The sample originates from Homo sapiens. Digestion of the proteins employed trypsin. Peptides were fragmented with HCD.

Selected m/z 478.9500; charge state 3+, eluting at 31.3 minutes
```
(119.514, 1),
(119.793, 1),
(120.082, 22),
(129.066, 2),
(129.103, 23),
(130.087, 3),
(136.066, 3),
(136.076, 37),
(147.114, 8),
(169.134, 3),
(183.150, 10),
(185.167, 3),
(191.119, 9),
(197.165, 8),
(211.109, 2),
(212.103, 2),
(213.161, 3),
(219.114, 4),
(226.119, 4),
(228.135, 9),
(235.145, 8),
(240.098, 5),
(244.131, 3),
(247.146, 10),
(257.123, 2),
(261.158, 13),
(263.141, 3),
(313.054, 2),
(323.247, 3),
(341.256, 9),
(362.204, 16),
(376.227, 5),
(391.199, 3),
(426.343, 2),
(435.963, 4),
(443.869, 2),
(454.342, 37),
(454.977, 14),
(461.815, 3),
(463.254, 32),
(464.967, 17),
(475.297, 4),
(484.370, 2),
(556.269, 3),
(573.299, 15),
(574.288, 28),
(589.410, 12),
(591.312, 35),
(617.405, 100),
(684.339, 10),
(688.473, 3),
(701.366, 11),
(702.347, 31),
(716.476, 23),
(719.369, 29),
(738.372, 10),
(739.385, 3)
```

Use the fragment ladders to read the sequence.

A precursor at m/z 478.9500 with charge 3+ means a neutral mass of 1433.828 Da.

y ions read from the C-terminal end; the starting point is water plus a proton (19.018):
y1 147.114: +128.096 = K
y2 261.158: +114.044 = N
y3 362.204: +101.046 = T
y4 463.254: +101.050 = T
y5 591.312: +128.058 = Q
y6 719.369: +128.057 = Q
Delta mass, final y ion to intact peptide (MH+): 715.47 = a gap (residues unknown)

Stepping through the b ions from the N-terminus, beginning from a proton (1.007):
b ion 341.256: +340.249 = a gap (residues unknown)
b ion 454.342: +113.086 = L/I
b ion 617.405: +163.063 = Y
b ion 716.476: +99.071 = V

That gives <gap 340.249>LYVQQTTNK; these steps do not settle the rest. Mass does not tell L from I, so L stands for either.

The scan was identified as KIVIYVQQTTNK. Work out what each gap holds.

The gap of 340.249 is KIV, calculated 340.247.
Calculated mass 1433.824 Da; observed 1433.828 Da.

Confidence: 99%
What each peak is:
129.103 → y1-H2O+
130.087 → y1-NH3+
136.076 → imm(Y)
147.114 → y1+
185.167 → IV-CO internal
213.161 → IV internal
228.135 → VQ internal
235.145 → YV-CO internal
244.131 → y2-NH3+
261.158 → y2+
263.141 → YV internal
323.247 → b3-H2O+
341.256 → b3+
362.204 → y3+
376.227 → VIY internal
391.199 → YVQ internal
426.343 → a4+
454.342 → b4+
463.254 → y4+
475.297 → VIYV internal
573.299 → y5-H2O+
574.288 → y5-NH3+
589.410 → a5+
591.312 → y5+
617.405 → b5+
701.366 → y6-H2O+
702.347 → y6-NH3+
716.476 → b6+
719.369 → y6+